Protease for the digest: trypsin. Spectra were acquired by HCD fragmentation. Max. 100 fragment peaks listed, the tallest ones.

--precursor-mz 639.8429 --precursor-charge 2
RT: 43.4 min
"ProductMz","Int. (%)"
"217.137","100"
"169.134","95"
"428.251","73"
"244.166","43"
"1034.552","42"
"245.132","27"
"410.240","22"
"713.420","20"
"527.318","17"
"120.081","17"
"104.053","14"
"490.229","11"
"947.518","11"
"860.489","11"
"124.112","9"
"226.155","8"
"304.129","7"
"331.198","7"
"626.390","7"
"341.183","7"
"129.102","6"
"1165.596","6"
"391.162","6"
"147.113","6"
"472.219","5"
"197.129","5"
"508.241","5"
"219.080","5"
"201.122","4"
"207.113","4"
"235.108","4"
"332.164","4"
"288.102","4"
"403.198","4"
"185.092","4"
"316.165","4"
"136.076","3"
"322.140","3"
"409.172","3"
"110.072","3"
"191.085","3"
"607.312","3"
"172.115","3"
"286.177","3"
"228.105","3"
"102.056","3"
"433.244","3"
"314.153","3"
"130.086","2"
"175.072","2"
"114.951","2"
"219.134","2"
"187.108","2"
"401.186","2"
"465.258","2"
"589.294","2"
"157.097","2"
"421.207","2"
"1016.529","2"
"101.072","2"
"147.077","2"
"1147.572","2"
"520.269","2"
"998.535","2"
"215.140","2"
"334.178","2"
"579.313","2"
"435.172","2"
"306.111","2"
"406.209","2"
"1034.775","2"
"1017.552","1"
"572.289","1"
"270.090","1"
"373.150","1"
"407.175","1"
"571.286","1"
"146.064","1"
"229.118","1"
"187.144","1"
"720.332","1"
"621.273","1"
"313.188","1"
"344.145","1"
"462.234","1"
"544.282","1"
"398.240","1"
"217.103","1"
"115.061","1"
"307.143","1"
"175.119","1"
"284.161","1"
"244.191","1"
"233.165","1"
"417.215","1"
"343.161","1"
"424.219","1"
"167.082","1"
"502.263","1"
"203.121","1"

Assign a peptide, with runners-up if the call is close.
IMSSFSVVPSPK
How sure: 0.99
Next best: nothing close

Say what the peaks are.
ion	m/z
imm M	104.05
imm F	120.08
y_1-H2O	129.10
y_1-NH3	130.09
int. SS-CO	147.08
y_1	147.11
int. PS-CO	157.10
int. PS-H2O	167.08
int. VP-CO	169.13
int. SS	175.07
int. PS	185.09
int. SV	187.11
int. MS-CO	191.09
int. VP	197.13
int. SF-CO	207.11
a_2	217.14
int. MS	219.08
y_2-H2O	226.16
int. SF	235.11
y_2	244.17
b_2	245.13
int. VPS	284.16
int. SVV	286.18
int. MSS-H2O	288.10
int. SSF-H2O	304.13
int. MSS	306.11
y_3-H2O	313.19
b_3-H2O	314.15
int. FSV-H2O	316.17
int. SSF	322.14
y_3	331.20
b_3	332.16
int. FSV	334.18
b_4-H2O	401.19
int. SSFS	409.17
y_4-H2O	410.24
int. SFSV	421.21
y_4	428.25
int. FSVV	433.24
y_9-H2O(2+)	465.26
y_5	527.32
y_6	626.39
y_7	713.42
y_8	860.49
y_9	947.52
y_10	1034.55
y_11-H2O	1147.57
y_11	1165.60

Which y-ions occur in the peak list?
y1, y2, y3, y4, y5, y6, y7, y8, y9, y10 and y11.

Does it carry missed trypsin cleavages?
Zero.